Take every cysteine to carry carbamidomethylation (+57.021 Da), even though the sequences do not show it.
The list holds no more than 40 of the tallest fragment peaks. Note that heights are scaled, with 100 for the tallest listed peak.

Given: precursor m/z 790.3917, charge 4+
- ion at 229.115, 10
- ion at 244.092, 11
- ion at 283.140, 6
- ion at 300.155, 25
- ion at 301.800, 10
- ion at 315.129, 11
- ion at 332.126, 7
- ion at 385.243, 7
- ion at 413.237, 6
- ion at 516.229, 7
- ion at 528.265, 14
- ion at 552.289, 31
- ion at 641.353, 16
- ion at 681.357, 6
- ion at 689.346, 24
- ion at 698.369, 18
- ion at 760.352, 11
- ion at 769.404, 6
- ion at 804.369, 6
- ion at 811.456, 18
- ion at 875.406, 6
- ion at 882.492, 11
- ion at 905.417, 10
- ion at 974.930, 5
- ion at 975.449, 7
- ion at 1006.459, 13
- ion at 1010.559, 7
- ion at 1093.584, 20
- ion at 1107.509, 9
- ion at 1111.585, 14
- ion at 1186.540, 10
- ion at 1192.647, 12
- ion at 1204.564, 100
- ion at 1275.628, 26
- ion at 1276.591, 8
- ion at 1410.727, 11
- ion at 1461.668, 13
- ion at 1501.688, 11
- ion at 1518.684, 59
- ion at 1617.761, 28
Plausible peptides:
1) LADIDLGLAQTVAEMVGGEAPTTTDHPNHGK (prob. 0.99)
Precursor mass error: +0.9 ppm
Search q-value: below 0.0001
Source protein: Catalase (SMACR_04557, A0A8S8ZIV8)
Residues: 535-565
Species: Sordaria macrospora
Fragment ions: int. DI (229.115), int. GGE (244.092), b3+ (300.155), int. GGEA (315.129), int. AEM (332.126), a4+ (385.243), b4+ (413.237), int. PTTTD (516.229), b5+ (528.265), y5+ (552.289), b6+ (641.353), y6+ (689.346), b7+ (698.369), y7+ (804.369), b8+ (811.456), b9+ (882.492), y8+ (905.417), y19++ (974.930), y9+ (1006.459), b10+ (1010.559), b11-H2O+ (1093.584), y10+ (1107.509), b11+ (1111.585), y11-H2O+ (1186.540), b12-H2O+ (1192.647), y11+ (1204.564), y12+ (1275.628), b14+ (1410.727), y14+ (1461.668), y15-NH3+ (1501.688), y15+ (1518.684), y16+ (1617.761)

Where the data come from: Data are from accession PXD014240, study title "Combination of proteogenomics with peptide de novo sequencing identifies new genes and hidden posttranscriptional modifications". Organism of origin: Sordaria macrospora. Conditions of this sample: strain: R19027 (wild type); genotype: wild type; genome: PRJNA391581; material: mycelium; time: 7 days; medium: BMM liquid medium; method: trypsin digestion, pH 8. The protease here was trypsin.